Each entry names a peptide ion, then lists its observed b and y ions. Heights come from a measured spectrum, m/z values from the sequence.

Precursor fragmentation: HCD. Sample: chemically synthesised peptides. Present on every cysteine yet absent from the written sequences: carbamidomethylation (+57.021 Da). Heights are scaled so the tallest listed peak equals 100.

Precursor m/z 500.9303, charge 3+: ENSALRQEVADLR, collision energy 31
288.203 | 100.0 y2+
629.349 | 50.0 y11++
550.315 | 35.0 y9++
474.267 | 33.0 y4+
493.773 | 21.0 y8++
585.833 | 20.0 y10++
573.336 | 19.0 y5+
686.371 | 10.0 y12++
403.230 | 9.0 y3+
175.119 | 7.0 y1+
702.378 | 7.0 y6+
244.093 | 4.0 b2+
830.437 | 4.0 y7+
928.448 | 2.0 b8+
287.171 | 1.0 y5++
400.206 | 1.0 b7++
671.347 | 1.0 b6+

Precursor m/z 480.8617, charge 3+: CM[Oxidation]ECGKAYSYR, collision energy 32
659.315 | 100.0 y5+
588.278 | 87.0 y4+
425.214 | 65.0 y3+
502.735 | 43.0 y8++
567.256 | 38.0 y9++
640.774 | 19.0 y10++
175.119 | 18.0 y1+
844.431 | 15.0 y7+
308.073 | 13.0 b2+
422.719 | 12.0 y7++
338.182 | 11.0 y2+
437.116 | 11.0 b3+
394.208 | 8.0 y6++
787.410 | 7.0 y6+
654.168 | 6.0 b5+
1004.462 | 5.0 y8+
294.642 | 4.0 y4++
427.154 | 4.0 b7++
391.635 | 3.0 b6++
597.147 | 3.0 b4+
782.263 | 2.0 b6+
853.300 | 1.0 b7+

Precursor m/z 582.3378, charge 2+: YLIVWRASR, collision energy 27
277.155 | 100.0 b2+
175.119 | 54.0 y1+
390.239 | 37.0 b3+
444.264 | 33.0 y7++
989.557 | 33.0 b8+
675.369 | 24.0 y5+
774.437 | 19.0 y6+
333.188 | 18.0 y3+
887.521 | 18.0 y7+
489.307 | 17.0 b4+
500.806 | 12.0 y8++
387.722 | 11.0 y6++
902.525 | 11.0 b7+
451.766 | 10.0 b7++
831.488 | 10.0 b6+
262.151 | 5.0 y2+

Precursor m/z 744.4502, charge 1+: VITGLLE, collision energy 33
371.229 | 100.0 b4+
484.313 | 64.8 b5+
261.145 | 52.3 y2+
213.160 | 33.0 b2+
532.298 | 12.5 y5+
314.207 | 10.2 b3+
597.397 | 8.0 b6+
374.229 | 4.5 y3+
148.060 | 3.4 y1+
431.250 | 2.3 y4+

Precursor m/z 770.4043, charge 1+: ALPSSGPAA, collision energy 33
586.283 | 100.0 y7+
258.145 | 55.0 y3+
315.166 | 26.0 y4+
402.198 | 18.0 y5+
489.230 | 7.0 y6+
185.128 | 4.0 b2+
513.267 | 4.0 b6+
161.092 | 2.0 y2+
282.181 | 2.0 b3+
699.367 | 2.0 y8+

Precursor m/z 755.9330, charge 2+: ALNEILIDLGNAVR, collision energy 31
970.568 | 100.0 y9+
857.484 | 65.0 y8+
744.400 | 53.0 y7+
428.214 | 51.0 b4+
629.373 | 31.0 y6+
1083.652 | 26.0 y10+
516.289 | 24.0 y5+
541.298 | 21.0 b5+
299.171 | 18.0 b3+
654.382 | 12.0 b6+
185.128 | 11.0 b2+
1212.695 | 10.0 y11+
175.119 | 8.0 y1+
459.267 | 6.0 y4+
1326.738 | 6.0 y12+
274.187 | 3.0 y2+
345.224 | 3.0 y3+
767.466 | 2.0 b7+
882.493 | 2.0 b8+

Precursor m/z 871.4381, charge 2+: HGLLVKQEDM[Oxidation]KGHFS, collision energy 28
818.917 | 100.0 b14++
745.383 | 66.0 b13++
520.324 | 50.0 b5+
421.256 | 36.0 b4+
308.172 | 34.0 b3+
722.329 | 32.0 y6+
195.088 | 31.0 b2+
1222.552 | 31.0 y10+
1020.547 | 30.0 b9+
802.909 | 29.0 y14++
447.199 | 19.0 y4+
390.177 | 14.0 y3+
1094.457 | 14.0 y9+
774.398 | 13.0 y13++
1434.705 | 12.0 y12+
1321.620 | 11.0 y11+
648.419 | 10.0 b6+
905.520 | 10.0 b8+
1295.678 | 10.0 b11+
575.294 | 7.0 y5+
966.399 | 7.0 y8+
776.478 | 6.0 b7+
837.356 | 6.0 y7+
676.853 | 5.0 b12++

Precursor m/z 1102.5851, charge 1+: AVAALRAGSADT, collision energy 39
242.150 | 100.0 b3+
313.187 | 62.0 b4+
983.527 | 46.0 b11+
171.113 | 38.0 b2+
582.372 | 26.0 b6+
426.271 | 11.0 b5+
868.500 | 5.0 b10+
653.409 | 3.0 b7+
677.321 | 3.0 y7+
797.463 | 3.0 b9+
235.092 | 2.0 y2+
710.431 | 2.0 b8+
790.405 | 2.0 y8+
861.442 | 1.0 y9+
932.480 | 1.0 y10+

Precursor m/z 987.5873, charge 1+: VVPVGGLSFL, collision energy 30
789.451 | 100.0 y8+
622.392 | 13.0 b7+
279.170 | 12.0 y2+
199.144 | 11.0 b2+
593.329 | 9.0 y6+
296.197 | 8.0 b3+
509.308 | 8.0 b6+
366.202 | 7.0 y3+
452.287 | 6.0 b5+
709.424 | 5.0 b8+
856.493 | 4.0 b9+

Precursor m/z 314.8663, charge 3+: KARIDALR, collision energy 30
407.748 | 100.0 y7++
359.240 | 18.0 y3+
175.119 | 16.0 y1+
587.351 | 11.0 y5+
474.267 | 9.0 y4+
372.230 | 6.0 y6++
288.203 | 4.0 y2+

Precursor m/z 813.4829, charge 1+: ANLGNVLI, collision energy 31
569.304 | 100.0 b6+
186.087 | 43.8 b2+
470.236 | 40.5 b5+
299.171 | 27.0 b3+
682.388 | 27.0 b7+
245.186 | 13.5 y2+
356.193 | 10.1 b4+

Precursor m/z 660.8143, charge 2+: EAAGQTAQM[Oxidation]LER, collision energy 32
864.424 | 100.0 y7+
763.377 | 76.0 y6+
692.340 | 51.0 y5+
201.087 | 50.0 b2+
175.119 | 35.0 y1+
564.281 | 35.0 y4+
1049.504 | 35.0 y9+
417.246 | 28.0 y3+
304.162 | 26.0 y2+
1120.542 | 17.0 y10+
992.483 | 16.0 y8+
272.124 | 14.0 b3+
329.146 | 7.0 b4+
457.204 | 5.0 b5+
382.192 | 3.0 y6++
432.716 | 3.0 y7++
496.745 | 3.0 y8++
558.252 | 3.0 b6+
525.256 | 2.0 y9++
560.774 | 2.0 y10++